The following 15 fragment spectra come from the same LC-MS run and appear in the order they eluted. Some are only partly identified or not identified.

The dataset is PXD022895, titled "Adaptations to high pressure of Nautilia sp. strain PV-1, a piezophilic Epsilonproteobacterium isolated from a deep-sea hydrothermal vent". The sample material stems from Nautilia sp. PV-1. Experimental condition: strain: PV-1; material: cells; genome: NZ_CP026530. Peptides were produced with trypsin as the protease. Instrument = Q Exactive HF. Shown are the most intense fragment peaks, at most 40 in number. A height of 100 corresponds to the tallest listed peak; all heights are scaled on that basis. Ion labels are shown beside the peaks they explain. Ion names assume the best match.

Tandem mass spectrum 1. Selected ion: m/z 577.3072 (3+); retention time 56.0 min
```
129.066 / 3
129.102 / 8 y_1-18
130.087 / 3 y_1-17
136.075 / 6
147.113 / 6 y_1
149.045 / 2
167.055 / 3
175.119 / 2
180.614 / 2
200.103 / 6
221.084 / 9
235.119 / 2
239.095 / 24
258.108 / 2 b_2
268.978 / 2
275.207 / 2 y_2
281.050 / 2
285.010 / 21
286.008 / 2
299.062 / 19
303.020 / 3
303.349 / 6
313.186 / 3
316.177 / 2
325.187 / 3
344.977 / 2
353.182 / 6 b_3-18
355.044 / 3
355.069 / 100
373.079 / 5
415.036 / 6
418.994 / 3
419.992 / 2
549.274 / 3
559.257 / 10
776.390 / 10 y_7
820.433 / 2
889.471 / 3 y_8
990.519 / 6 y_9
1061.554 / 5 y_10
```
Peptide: EQIAQVATISANNDKK
Posterior probability: 0.90
Alternative assignments: none found

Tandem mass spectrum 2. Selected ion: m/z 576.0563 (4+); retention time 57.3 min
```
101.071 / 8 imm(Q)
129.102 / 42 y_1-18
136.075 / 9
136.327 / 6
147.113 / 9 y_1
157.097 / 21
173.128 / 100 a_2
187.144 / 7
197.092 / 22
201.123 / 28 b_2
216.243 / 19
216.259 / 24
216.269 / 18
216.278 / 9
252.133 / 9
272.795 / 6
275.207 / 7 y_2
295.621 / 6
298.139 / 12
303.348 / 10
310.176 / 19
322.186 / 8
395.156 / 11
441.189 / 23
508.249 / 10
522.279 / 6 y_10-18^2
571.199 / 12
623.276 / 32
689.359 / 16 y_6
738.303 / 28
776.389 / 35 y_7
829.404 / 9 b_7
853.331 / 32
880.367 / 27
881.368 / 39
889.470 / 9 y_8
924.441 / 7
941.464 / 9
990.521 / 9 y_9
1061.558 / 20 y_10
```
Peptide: TVENKEQIAQVATISANNDKK
Posterior probability: 0.90
Alternative assignments: none found

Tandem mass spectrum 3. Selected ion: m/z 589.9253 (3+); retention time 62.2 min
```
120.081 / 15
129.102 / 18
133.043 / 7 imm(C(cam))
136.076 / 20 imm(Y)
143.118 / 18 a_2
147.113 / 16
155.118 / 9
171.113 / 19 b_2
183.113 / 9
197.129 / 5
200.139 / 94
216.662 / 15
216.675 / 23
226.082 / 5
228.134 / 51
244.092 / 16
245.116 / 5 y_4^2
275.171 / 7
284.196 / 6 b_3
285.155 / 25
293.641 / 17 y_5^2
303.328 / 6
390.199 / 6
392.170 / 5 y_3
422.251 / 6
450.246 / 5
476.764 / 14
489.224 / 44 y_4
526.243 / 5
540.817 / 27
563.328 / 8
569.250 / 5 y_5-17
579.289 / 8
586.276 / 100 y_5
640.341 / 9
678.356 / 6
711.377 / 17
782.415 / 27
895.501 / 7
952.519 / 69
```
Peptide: VALC(cam)YGQM(ox)NEPPGC(cam)R
Posterior probability: 0.90
Alternative assignments: none found
Probably mixed in: NIGIAAHIDAGK, charge 2, m/z 590.33; its peaks: 147.113 (y_1), 228.134 (b_2), 275.171 (y_3), 285.155 (b_3), 390.199 (y_4), 640.341 (y_6), 711.377 (y_7), 782.415 (y_8), 895.501 (y_9), 952.519 (y_10)

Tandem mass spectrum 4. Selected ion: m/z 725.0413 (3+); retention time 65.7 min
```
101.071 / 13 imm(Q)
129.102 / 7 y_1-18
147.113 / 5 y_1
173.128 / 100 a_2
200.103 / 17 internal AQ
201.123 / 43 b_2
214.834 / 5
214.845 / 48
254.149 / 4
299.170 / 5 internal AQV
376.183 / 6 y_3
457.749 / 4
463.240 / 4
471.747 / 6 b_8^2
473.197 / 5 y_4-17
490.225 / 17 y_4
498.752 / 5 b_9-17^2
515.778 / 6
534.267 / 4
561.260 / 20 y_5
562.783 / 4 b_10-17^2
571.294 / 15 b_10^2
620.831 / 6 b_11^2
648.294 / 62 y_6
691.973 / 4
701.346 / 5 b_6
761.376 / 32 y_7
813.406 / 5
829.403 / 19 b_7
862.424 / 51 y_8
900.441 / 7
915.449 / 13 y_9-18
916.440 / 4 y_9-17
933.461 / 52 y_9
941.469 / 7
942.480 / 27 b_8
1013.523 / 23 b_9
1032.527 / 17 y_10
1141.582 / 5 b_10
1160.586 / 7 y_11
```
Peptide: TVENKEQIAQVATISANNDK
Posterior probability: 0.99
Alternative assignments: none found

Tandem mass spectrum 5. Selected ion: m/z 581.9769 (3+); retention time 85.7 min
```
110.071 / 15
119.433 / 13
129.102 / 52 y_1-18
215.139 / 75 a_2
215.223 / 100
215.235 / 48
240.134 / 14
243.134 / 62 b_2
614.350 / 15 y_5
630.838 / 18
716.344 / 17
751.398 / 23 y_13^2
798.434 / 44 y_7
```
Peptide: LEEIGFEKPSPIQEK
Posterior probability: 0.60
Alternative assignments: none found

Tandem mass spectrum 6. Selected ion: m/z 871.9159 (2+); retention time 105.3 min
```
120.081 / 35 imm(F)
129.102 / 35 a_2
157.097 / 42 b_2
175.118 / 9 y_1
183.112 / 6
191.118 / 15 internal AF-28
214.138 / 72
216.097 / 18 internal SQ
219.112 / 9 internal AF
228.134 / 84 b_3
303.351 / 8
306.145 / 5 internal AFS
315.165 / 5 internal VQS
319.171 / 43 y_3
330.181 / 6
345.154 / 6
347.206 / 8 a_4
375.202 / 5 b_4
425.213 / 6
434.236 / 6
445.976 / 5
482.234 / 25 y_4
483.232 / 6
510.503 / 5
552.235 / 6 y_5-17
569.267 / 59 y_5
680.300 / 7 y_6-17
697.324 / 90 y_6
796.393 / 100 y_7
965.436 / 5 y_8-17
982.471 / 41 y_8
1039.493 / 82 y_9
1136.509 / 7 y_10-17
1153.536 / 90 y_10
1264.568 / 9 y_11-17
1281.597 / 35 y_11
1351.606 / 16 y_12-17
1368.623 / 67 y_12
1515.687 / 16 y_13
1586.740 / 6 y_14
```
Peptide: GVAFSQNGWVQSYGSR
Posterior probability: 0.99
Alternative assignments: none found

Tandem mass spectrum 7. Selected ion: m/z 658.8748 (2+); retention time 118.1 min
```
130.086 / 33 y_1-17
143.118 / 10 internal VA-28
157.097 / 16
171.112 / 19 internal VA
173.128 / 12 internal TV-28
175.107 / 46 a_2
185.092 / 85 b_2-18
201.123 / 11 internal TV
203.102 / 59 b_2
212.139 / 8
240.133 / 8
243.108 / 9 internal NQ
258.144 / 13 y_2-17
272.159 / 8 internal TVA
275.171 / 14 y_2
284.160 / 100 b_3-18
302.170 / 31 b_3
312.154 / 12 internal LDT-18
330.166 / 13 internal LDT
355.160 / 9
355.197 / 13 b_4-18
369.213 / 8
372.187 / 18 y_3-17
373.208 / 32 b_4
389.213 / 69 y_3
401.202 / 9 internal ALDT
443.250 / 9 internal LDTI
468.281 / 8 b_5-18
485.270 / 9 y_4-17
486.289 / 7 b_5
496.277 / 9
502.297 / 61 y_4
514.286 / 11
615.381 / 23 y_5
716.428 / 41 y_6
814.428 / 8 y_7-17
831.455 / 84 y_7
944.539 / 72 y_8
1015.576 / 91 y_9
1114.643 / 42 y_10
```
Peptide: TTVALDTILNQK
Posterior probability: 0.99
Alternative assignments: none found

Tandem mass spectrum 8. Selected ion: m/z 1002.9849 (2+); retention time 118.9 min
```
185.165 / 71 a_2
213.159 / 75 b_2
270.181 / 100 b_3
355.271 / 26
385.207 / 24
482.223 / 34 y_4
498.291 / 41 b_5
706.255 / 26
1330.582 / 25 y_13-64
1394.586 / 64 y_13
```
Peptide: VIGIDLGTTNSAM(ox)AYYDGK
Posterior probability: 0.90
Alternative assignments: none found

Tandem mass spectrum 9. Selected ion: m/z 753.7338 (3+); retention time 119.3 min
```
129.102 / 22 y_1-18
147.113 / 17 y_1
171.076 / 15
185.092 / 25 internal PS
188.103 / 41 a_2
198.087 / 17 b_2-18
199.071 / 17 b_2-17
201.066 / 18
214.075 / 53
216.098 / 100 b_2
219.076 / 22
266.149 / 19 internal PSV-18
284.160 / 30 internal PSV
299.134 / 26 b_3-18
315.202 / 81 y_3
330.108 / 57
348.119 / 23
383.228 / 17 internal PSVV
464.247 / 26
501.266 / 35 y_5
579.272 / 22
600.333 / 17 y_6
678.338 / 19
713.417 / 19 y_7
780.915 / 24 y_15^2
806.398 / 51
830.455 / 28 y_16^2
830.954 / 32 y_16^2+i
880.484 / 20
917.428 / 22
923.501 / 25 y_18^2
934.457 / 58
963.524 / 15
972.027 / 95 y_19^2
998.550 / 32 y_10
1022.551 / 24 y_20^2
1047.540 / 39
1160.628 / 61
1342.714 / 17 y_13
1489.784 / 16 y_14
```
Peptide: NTTPSVVAFTDKGEVLVGEPAK
Posterior probability: 0.99
Alternative assignments: none found

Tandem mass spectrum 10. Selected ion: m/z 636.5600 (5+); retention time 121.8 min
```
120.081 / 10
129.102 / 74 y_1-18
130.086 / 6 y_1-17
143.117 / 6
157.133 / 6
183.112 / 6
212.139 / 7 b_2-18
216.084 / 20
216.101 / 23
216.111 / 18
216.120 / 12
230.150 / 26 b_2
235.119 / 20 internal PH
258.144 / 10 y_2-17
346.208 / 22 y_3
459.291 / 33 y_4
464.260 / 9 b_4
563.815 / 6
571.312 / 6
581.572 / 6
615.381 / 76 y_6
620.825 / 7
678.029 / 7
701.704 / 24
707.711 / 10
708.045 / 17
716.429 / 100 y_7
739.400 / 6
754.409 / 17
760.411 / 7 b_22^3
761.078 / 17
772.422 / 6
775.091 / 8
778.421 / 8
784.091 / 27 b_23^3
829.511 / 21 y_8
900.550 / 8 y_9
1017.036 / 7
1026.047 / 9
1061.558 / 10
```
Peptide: TKPHVNIGTIGHVDHGKTTLTAAITGVLAQK
Posterior probability: 0.90
Alternative assignments: none found

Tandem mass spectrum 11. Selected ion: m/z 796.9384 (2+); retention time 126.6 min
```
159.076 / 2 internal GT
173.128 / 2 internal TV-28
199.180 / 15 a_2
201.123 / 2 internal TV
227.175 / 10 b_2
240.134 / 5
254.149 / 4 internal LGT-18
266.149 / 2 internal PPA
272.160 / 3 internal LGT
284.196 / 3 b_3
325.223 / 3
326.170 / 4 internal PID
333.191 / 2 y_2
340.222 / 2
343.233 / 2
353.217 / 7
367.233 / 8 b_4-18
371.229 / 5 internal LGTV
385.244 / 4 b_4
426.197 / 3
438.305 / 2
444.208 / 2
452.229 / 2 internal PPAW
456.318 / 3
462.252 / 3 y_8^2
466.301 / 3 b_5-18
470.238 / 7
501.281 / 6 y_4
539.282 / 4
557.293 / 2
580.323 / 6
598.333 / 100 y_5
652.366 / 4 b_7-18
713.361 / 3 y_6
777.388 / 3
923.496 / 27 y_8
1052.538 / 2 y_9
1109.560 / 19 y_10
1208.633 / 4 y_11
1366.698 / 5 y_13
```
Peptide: ILGTVGEPIDPPAWK
Posterior probability: 0.99
Alternative assignments: none found

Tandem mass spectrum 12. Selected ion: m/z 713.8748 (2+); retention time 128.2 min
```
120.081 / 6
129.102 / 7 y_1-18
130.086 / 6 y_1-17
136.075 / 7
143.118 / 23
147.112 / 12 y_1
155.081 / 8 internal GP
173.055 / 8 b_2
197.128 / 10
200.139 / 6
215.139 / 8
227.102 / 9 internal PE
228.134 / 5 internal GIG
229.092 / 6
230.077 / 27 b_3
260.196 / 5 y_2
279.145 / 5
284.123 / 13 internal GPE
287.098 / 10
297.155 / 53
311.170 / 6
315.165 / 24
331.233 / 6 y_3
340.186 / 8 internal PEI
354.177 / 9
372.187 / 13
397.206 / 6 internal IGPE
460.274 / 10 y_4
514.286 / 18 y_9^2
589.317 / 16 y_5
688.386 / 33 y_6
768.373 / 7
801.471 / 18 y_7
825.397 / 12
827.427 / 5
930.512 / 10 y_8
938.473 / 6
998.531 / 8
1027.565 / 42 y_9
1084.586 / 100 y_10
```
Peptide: GDGIGPEIVEEAIK
Posterior probability: 0.99
Alternative assignments: none found

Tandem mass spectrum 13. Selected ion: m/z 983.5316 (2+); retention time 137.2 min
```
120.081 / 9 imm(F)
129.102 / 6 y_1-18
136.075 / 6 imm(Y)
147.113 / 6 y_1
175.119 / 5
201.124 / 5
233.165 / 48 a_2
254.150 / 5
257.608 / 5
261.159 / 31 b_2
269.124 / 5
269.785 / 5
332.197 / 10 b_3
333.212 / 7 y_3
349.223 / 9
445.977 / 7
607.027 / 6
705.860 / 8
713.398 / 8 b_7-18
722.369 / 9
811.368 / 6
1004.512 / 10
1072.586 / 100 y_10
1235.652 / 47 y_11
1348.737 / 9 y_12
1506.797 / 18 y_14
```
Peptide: FLAQGTLYPDVIESVSVK
Posterior probability: 0.90
Alternative assignments: none found

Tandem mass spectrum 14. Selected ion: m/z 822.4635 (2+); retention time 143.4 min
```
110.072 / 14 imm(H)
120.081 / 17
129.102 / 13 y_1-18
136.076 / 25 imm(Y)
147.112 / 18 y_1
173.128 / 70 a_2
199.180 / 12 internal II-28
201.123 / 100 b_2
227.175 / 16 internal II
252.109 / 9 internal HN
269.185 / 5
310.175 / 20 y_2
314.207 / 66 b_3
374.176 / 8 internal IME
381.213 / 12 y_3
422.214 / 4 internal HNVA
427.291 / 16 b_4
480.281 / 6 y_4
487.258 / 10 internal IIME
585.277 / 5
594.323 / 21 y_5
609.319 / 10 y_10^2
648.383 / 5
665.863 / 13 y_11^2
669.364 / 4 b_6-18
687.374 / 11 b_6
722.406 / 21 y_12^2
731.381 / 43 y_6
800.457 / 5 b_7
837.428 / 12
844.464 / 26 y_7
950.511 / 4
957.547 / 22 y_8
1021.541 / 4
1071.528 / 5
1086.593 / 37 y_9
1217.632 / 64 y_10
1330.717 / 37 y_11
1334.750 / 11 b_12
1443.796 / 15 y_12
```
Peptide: TVIIMELIHNVAYK
Posterior probability: 0.99
Alternative assignments: none found

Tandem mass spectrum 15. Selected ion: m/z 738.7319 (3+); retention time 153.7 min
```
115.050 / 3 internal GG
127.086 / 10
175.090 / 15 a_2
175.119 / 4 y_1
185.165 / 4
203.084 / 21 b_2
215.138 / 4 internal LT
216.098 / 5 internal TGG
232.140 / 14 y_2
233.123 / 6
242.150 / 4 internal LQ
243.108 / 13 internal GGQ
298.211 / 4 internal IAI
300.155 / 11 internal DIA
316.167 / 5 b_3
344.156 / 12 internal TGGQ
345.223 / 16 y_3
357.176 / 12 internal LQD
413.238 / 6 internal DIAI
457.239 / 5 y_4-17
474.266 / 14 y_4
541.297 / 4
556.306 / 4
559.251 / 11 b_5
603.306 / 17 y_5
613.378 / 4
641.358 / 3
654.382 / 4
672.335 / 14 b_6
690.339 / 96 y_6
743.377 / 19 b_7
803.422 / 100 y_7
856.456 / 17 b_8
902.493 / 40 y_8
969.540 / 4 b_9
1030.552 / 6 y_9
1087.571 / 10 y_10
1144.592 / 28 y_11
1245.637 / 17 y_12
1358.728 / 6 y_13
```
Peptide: AMLQDIAILTGGQVISEELGR
Posterior probability: 0.99
Alternative assignments: none found